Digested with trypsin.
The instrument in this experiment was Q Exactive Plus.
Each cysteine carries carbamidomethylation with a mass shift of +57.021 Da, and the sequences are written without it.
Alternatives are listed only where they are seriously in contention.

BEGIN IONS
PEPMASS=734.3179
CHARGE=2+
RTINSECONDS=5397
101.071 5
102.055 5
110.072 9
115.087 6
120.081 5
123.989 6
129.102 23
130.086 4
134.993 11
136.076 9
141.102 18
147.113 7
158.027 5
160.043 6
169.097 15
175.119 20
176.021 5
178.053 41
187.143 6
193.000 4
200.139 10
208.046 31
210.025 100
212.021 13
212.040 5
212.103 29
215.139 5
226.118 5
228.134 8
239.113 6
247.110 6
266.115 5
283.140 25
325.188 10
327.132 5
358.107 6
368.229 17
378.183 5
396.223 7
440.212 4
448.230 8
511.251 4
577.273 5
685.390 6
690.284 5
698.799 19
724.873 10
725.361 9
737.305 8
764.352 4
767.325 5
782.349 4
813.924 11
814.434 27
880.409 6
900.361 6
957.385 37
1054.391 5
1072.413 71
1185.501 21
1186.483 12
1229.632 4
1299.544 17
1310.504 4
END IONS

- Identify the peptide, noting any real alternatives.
  APNLN[+0.9840]GYCESWR 0.99

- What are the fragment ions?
  - y_1, 175.119
- y_3, 448.230
- y_4, 577.273
- y_5, 737.305
- y_6, 900.361
- y_7, 957.385
- y_8, 1072.413
- y_9, 1185.501
- y_10, 1299.544
- y_11 2+, 698.799
- b_2, 169.097
- b_3, 283.140
- b_4, 396.223
- b_5, 511.251
- y_11-NH3 2+, 690.284
- b_3-NH3, 266.115
- a_2, 141.102
- a_4, 368.229
- int(PNL), 325.188
- int(PNLN[+0.9840]), 440.212
- imm(E), 102.055
- imm(Y), 136.076

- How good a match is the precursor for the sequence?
  Against the calculated m/z of 734.3197, the error is -2.5 ppm.

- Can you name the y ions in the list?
  y1, y3, y4, y5, y6, y7, y8, y9, y10 and y11.

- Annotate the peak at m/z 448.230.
  m/z 448.230 is assigned as y_3, that is, the last 3 residues (SWR), charge 1+.